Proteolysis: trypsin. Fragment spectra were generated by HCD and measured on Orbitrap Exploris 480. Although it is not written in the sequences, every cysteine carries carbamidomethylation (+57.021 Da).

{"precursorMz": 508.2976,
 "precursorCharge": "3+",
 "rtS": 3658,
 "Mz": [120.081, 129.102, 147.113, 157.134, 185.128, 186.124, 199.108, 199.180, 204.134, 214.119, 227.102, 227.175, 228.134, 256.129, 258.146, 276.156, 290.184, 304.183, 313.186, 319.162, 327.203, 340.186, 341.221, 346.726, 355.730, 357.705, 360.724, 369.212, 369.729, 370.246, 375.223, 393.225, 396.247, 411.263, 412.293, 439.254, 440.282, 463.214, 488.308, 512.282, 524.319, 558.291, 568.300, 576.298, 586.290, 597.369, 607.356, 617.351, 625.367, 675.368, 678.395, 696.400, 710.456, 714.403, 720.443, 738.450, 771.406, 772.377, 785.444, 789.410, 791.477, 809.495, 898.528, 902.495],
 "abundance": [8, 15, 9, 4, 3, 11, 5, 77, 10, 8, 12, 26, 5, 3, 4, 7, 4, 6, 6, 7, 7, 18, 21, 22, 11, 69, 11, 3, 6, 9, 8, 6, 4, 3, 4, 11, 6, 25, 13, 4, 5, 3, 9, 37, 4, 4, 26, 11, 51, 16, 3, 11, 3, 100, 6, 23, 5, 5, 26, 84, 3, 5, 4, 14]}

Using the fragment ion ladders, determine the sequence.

A precursor at m/z 508.2976 with charge 3+ means a neutral mass of 1521.871 Da.

y ladder, read from the C-terminal end, beginning with water plus a proton (19.018):
y1 147.113: +128.095 = K
y2 276.156: +129.043 = E
y3 375.223: +99.067 = V
y4 488.308: +113.085 = L/I
y5 617.351: +129.043 = E
y6 714.403: +97.052 = P
y7 785.444: +71.041 = A
y8 898.528: +113.084 = L/I
Interval from the last y ion to the full peptide (MH+): 624.35 = unidentified residues

Reading the b ions from the N-terminus, with a proton (1.007) as the start:
b 370.246: +369.239 = unidentified residues
b 524.319: +154.073 = a gap (could be G + P, in either order)
b 625.367: +101.048 = T
b 738.450: +113.083 = L/I
b 809.495: +71.045 = A

So far the sequence reads (369.239 Da)(154.073 Da)TLAPELVEK, with masses in place of the unread parts. Read L as L or I.

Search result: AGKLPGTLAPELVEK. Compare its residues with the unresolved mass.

369.239: AGKL, 369.238 by calculation
154.073: PG, 154.074 by calculation
The peptide's calculated mass is 1521.877 Da.

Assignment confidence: confident
Peak annotations: 147.113 is y1; 276.156 is y2; 375.223 is y3; 488.308 is y4; 617.351 is y5; 714.403 is y6; 357.705 is y6++; 785.444 is y7; 393.225 is y7++; 898.528 is y8; 370.246 is b4; 524.319 is b6; 625.367 is b7; 313.186 is b7++; 738.450 is b8; 369.729 is b8++; 809.495 is b9; 129.102 is y1-H2O; 258.146 is y2-H2O; 696.400 is y6-H2O; 120.081 is b3-H2O++; 607.356 is b7-H2O; 304.183 is b7-H2O++; 720.443 is b8-H2O; 360.724 is b8-H2O++; 791.477 is b9-H2O; 396.247 is b9-H2O++; 597.369 is a7; 710.456 is a8; 157.134 is internal-LA-CO; 185.128 is internal-LA; 186.124 is internal-GK; 199.108 is internal-PE-CO; 227.102 is internal-PE; 256.129 is internal-PGT; 340.186 is internal-PEL; 369.212 is internal-LPGT; 439.254 is internal-PELV; 568.300 is internal-PELVE
Probably co-isolated: IINVLGSDGK/2 at m/z 508.29, with 204.134 is y2; 227.175 is b2; 319.162 is y3; 341.221 is b3; 463.214 is y5; 576.298 is y6; 675.368 is y7; 789.410 is y8; 902.495 is y9